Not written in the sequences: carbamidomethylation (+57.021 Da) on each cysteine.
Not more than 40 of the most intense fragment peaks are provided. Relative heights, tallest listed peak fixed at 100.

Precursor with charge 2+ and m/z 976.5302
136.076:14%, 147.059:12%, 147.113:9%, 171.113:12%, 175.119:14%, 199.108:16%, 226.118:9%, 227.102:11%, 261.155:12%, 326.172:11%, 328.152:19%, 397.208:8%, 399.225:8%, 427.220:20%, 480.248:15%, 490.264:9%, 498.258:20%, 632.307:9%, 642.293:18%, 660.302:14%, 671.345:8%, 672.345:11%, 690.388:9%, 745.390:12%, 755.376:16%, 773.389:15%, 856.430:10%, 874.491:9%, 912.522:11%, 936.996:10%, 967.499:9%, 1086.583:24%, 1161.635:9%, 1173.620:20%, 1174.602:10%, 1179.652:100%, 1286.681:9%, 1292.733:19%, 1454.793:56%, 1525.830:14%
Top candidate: TPEVAPALSPDALSISQQK
Confidence: 99%
Formula: C85H142N22O30
Monoisotopic mass: 1951.0262 Da
Bond coverage: 9 of 18
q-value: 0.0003
Source protein: Transport and Golgi organization protein 6 homolog (TANGO6, Q9C0B7)
Protein positions: 125-143
Organism: Homo sapiens
Observed mass: 1951.046 Da
Order taken from the database: T1-P2, P6-L8, P10-L13, S14-I15, S16-Q18
Labelled peaks: 147.113 y1; 490.264 y4; 690.388 y6; 1086.583 y10; 1173.620 y11; 1454.793 y14; 1525.830 y15; 199.108 b2; 328.152 b3; 427.220 b4; 498.258 b5; 480.248 b5-18; 171.113 a2; 399.225 a4; 227.102 internal PE; 326.172 internal PEV; 397.208 internal PEVA

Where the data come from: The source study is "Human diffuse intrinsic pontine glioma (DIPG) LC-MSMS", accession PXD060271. The sample was sourced from Homo sapiens. Sample conditions: material: cells; extract: anti-Flag immunoprecipitation. Proteolysis: trypsin. MS instrument: Q Exactive HF | fragmentation: HCD.